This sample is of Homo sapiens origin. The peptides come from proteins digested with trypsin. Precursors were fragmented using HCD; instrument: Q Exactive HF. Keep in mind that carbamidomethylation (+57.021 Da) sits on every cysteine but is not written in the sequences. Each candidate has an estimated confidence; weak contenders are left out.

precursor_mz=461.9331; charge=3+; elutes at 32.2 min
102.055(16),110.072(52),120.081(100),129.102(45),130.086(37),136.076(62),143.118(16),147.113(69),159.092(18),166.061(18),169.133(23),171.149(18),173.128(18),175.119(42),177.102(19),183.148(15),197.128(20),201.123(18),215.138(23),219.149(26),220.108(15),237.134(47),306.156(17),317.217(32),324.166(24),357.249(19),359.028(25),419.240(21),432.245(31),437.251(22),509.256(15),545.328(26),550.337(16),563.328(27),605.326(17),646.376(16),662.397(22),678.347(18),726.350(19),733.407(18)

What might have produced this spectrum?
VHSLLTSTIN(+0.98)GIK [99%]

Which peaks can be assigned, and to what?
y1 at 147.113, y3 at 317.217, y4 at 432.245, y5 at 545.328, y6 at 646.376, y7 at 733.407, b2 at 237.134, b3 at 324.166, b4 at 437.251, b5 at 550.337, y1-H2O at 129.102, y1-NH3 at 130.086, b3-H2O at 306.156, b4-H2O at 419.240, immonium H at 110.072